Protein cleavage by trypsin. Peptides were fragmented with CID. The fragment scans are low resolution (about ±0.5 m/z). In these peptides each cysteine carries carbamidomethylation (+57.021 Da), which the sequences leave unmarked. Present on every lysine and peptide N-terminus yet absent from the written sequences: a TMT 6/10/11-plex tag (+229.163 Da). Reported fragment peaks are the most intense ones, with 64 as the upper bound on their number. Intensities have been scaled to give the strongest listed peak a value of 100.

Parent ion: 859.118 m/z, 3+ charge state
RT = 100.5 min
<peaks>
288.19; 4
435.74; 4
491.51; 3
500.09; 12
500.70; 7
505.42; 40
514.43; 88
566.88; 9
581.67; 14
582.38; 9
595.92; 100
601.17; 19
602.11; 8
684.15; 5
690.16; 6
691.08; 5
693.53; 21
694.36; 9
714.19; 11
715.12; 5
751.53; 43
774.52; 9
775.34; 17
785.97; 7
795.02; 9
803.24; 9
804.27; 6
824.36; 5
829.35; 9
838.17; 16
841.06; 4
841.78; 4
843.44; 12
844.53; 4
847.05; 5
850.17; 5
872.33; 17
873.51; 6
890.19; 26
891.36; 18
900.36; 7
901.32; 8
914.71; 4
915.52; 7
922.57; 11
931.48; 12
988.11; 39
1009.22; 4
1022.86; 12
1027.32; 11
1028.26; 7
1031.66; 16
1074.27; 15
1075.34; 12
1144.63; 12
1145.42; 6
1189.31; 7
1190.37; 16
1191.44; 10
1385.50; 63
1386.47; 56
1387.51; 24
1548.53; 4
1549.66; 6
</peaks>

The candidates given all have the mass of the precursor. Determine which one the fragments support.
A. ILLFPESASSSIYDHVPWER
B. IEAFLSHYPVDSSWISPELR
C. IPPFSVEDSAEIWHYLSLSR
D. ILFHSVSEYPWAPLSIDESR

Option: B; peptide: IEAFLSHYPVDSSWISPELR. Match counts for b and y ions: 1 for A, 25 for B, 2 for C and 1 for D.

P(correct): 99%
Marked peaks: b8++ = 595.92, b7++ or y4+ = 514.43, y12+ = 1385.50, b11++ = 751.53, b15++ = 988.11, b6+ = 890.19, b10++ or y12++ = 693.53, y5+ = 601.17, b6+ isotope = 891.36, b6-H2O+ = 872.33, b16++ = 1031.66, b8+ = 1190.37, b13++ = 838.17, y9+ = 1074.27, b18++ = 1144.63, y9+ isotope = 1075.34, y14++ = 843.44, b14++ = 931.48, y6+ = 714.19, b7+ = 1027.32, b8+ isotope = 1191.44, b12++ = 795.02, b5+ = 803.24, y13++ = 774.52, b13-H2O++ = 829.35, y5+ isotope = 602.11, y7+ = 900.36, y10+ = 1189.31, b7+ isotope = 1028.26, b4+ = 690.16, b5+ isotope = 804.27, b6-H2O+ isotope = 873.51, y6+ isotope = 715.12, y12-H2O++ = 684.15, y2+ = 288.19, y13+ = 1548.53, b7-H2O+ = 1009.22